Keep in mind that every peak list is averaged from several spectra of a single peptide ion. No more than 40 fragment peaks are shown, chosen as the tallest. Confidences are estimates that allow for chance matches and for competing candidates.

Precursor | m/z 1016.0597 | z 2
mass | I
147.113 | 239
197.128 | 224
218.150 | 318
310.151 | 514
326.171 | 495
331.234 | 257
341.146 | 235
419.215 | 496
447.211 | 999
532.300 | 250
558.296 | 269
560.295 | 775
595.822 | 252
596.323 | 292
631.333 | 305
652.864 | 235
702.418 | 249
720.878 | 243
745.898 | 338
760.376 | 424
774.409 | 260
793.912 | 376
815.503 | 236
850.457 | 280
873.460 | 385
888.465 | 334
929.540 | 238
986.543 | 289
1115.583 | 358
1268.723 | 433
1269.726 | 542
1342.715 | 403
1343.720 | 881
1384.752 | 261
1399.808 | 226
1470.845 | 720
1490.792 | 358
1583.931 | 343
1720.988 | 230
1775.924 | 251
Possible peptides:
1. ATHHIAEIIELTEQ[+0.9840]LIAK, 0.99
Mods: deamidation on Q14; Chemical formula: C91H151N23O29; Calculated monoisotopic mass: 2030.1048 Da; Protein match: Cysteine--tRNA ligase (cysS, P21888); Residues: 114-131; Order not shown by the fragments: A1-H3, L11-L15
Labelled peaks: y1 147.113; y2 218.150; b3 310.151; y3 331.234; a4 419.215; b4 447.211; a5 532.300; b10^2 558.296; b5 560.295; b6 631.333; b13-18^2 720.878; b7 760.376; b8 873.460; b9 986.543; b10 1115.583

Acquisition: Organism: Escherichia coli. Fragmentation used: HCD.